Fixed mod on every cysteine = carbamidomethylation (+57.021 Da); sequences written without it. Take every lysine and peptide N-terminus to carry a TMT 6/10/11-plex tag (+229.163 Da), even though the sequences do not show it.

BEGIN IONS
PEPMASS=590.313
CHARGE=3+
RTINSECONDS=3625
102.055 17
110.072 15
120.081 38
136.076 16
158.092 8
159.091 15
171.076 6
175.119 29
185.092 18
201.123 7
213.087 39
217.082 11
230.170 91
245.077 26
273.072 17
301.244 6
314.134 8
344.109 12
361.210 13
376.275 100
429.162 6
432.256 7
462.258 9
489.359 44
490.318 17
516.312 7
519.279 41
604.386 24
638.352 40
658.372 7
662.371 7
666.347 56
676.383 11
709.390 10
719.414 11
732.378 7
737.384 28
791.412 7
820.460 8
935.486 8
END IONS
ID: MTGFAPDTDDLK
Probability correct: 99%
Formula: C72[13C]8H127N15[15N]2O25S; Intensity explained: 71%; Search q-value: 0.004; Taxon: Homo sapiens; Order taken from the database: none
Labelled peaks:
- 120.081: immonium F
- 185.092: int PD-28
- 213.087: int PD
- 217.082: int DT
- 230.170: whole tag
- 314.134: int PDT
- 361.210: b1
- 376.275: y1
- 429.162: int PDTD
- 462.258: b2
- 489.359: y2
- 519.279: b3
- 604.386: y3
- 638.352: a4
- 666.347: b4
- 709.390: a5
- 719.414: y4
- 737.384: b5
- 820.460: y5
- 935.486: y6

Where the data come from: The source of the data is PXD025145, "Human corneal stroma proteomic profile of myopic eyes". The origin of the sample is Homo sapiens. Peptides were produced with trypsin as the protease. The instrument was Q Exactive, and the fragmentation method was HCD.